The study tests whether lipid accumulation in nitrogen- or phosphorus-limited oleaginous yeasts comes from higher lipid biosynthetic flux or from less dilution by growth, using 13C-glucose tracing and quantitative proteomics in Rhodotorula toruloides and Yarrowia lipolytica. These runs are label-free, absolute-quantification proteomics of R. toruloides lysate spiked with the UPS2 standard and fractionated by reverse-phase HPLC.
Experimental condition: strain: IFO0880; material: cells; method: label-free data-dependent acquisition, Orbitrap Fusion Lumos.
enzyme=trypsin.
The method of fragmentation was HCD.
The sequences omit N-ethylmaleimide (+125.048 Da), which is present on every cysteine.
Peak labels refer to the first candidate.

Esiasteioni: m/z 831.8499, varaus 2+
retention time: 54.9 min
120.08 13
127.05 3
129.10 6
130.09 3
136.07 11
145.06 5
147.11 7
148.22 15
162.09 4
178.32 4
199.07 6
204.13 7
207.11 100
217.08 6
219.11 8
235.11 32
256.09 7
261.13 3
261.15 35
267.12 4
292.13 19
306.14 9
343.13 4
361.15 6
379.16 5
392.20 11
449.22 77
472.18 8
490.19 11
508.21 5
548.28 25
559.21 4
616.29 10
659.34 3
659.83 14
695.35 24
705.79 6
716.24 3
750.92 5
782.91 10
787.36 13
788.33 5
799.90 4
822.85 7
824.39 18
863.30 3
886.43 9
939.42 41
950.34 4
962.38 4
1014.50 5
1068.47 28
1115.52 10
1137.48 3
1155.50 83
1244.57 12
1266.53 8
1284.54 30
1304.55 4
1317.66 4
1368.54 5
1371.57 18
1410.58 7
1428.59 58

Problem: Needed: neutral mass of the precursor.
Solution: By the relation M = (m/z − 1.00728) × 2, M is 1661.685 Da.

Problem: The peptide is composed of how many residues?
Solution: Residues: 16.

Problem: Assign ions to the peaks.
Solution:
| m/z | ion |
|---|---|
| 207.11 | a2+ |
| 1155.50 | y11+ |
| 449.22 | y5+ |
| 1428.59 | y14+ |
| 939.42 | y9+ |
| 261.15 | y3+ |
| 235.11 | b2+ |
| 1284.54 | y12+ |
| 1068.47 | y10+ |
| 548.28 | y6+ |
| 695.35 | y7+ |
| 292.13 | b3+ |
| 1371.57 | y13+ |
| 824.39 | y8+ |
| 120.08 | immonium F |
| 392.20 | y4+ |
| 490.19 | b5-H2O+ |
| 1266.53 | y12-H2O+ |
| 204.13 | y2+ |
| 147.11 | y1+ |
| 1410.58 | y14-H2O+ |
| 822.85 | precursor-H2O++ |
| 361.15 | b4-H2O+ |
| 217.08 | SE internal |
| 705.79 | y14-H2O++ |
| 199.07 | SE-H2O internal |
| 129.10 | y1-H2O+ |
| 788.33 | y15++ |
| 379.16 | b4+ |
| 145.06 | GS internal |
| 950.34 | b9-H2O+ |
| 127.05 | GS-H2O internal |
| 1137.48 | y11-H2O+ |
| 130.09 | y1-NH3+ |

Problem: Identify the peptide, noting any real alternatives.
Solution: SFGSESEDEFVGMGGK - 99%